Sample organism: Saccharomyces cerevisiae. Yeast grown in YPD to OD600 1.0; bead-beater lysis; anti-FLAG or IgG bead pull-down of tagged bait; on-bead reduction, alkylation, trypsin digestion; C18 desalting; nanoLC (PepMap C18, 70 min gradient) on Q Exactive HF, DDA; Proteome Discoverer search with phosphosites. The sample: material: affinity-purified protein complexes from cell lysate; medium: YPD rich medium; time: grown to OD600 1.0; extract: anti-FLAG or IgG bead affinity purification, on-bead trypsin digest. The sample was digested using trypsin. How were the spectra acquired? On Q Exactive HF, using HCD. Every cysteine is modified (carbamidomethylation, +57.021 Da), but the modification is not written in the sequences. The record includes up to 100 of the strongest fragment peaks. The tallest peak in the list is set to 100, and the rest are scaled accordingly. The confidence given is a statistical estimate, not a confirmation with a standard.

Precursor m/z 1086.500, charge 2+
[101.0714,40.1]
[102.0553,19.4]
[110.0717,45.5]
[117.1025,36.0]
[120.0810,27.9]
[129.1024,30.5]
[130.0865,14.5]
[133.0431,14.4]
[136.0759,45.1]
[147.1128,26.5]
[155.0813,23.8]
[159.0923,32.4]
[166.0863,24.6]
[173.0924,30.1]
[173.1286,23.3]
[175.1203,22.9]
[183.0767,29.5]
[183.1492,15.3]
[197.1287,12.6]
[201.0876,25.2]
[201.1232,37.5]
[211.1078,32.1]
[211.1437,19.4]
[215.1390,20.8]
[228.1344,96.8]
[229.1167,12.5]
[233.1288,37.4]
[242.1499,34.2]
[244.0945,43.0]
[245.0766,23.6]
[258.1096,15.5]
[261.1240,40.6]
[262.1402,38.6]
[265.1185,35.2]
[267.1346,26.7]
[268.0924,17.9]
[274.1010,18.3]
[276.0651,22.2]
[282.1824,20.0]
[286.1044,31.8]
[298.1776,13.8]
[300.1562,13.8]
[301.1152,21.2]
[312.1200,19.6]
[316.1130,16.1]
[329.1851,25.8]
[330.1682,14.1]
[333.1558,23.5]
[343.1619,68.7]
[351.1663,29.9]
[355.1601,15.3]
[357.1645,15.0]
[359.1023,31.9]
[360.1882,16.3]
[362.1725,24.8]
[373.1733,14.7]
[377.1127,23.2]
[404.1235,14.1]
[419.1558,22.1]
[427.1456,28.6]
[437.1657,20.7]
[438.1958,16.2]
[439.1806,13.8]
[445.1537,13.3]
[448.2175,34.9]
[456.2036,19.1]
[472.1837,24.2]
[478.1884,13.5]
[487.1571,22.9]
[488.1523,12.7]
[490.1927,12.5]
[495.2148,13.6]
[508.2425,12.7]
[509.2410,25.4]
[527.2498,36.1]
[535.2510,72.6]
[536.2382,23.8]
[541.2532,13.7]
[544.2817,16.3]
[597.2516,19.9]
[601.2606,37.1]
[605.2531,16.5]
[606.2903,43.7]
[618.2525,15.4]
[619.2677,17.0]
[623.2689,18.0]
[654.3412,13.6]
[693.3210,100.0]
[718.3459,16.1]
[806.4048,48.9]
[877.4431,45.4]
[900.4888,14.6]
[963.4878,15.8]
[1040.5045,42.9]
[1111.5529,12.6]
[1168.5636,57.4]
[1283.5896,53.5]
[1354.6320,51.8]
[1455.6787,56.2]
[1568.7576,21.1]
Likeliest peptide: VQDCTLTADGAYALSASWDK (99%)
Modifications: only the fixed ones
Elemental formula: C93H142N24O34S
Calculated mass: 2170.9841 Da
Intensity explained: 43%
Cleavages seen: 17 of 19
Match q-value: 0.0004
Protein's organism: Saccharomyces cerevisiae
Precursor neutral mass: 2170.985 Da
Specificity: one end was not made by the enzyme
Fragment assignments: 101.07 immonium Q | 129.10 y1-H2O | 130.09 y1-NH3 | 133.04 immonium C(cam) | 136.08 immonium Y | 147.11 y1 | 159.09 immonium W | 211.11 b2-NH3 | 228.13 b2 | 244.09 internal ADG | 262.14 y2 | 343.16 b3 | 359.10 internal DCT-H2O | 377.11 internal DCT | 404.12 internal QDC | 448.22 y3 | 535.25 y4 | 606.29 y5 | 693.32 y6 | 806.40 y7 | 877.44 y8 | 1040.50 y9 | 1111.55 y10 | 1168.56 y11 | 1283.59 y12 | 1354.63 y13 | 1455.68 y14 | 1568.76 y15